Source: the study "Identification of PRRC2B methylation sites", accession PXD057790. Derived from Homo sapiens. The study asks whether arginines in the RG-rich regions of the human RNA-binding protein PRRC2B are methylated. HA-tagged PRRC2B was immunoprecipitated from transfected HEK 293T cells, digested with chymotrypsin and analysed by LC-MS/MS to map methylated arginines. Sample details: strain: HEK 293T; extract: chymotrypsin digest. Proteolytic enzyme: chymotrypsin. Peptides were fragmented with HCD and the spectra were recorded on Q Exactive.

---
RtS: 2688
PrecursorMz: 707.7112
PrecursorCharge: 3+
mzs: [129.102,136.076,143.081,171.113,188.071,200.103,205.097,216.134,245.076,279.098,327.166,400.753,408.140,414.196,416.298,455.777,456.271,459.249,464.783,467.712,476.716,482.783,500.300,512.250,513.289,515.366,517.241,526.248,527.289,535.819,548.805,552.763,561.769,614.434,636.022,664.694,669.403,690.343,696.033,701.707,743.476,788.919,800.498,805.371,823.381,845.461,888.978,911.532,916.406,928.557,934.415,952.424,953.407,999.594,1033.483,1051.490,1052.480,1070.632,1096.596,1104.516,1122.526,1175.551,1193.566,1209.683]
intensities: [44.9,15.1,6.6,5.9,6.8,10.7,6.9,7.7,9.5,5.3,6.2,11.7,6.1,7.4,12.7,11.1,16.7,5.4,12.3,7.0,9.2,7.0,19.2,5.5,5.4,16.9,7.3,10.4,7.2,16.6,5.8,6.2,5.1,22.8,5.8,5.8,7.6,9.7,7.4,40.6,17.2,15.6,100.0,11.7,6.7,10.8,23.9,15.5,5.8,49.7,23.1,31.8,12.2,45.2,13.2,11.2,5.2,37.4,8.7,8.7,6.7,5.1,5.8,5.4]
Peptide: ESKSLYDEVAAQGEVVRKL (confidence 99%)
Matched intensity: 83%
Bonds covered: 14 of 18
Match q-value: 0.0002
Source protein: Bifunctional glutamate/proline--tRNA ligase (EPRS1, P07814)
Position in protein: 822-840
Species: Homo sapiens
Observed mass: 2120.112 Da
Matched peaks:
y3	416.298
y4	515.366
y5	614.434
y6	743.476
y7	800.498
y7++	400.753
y8	928.557
y8++	464.783
y9	999.594
y9++	500.300
y10	1070.632
y10++	535.819
y14++	788.919
y15++	845.461
y16++	888.978
y18+++	664.694
b7	823.381
b8	952.424
b8++	476.716
b9	1051.490
b9++	526.248
b10	1122.526
b10++	561.769
b11	1193.566
y8-NH3	911.532
y8-H2O++	455.777
y8-NH3++	456.271
b3-H2O	327.166
b4-H2O	414.196
b6-H2O	690.343
b7-H2O	805.371
b8-H2O	934.415
b8-H2O++	467.712
b9-H2O	1033.483
b9-H2O++	517.241
b10-H2O	1104.516
b10-H2O++	552.763
b11-H2O	1175.551
precursor-H2O+++	701.707
int(AA)	143.081
int(VA)	171.113
int(AQ)	200.103
int(SK)	216.134
int(DE)	245.076
int(YD)	279.098
int(YDE)	408.140
imm Y	136.076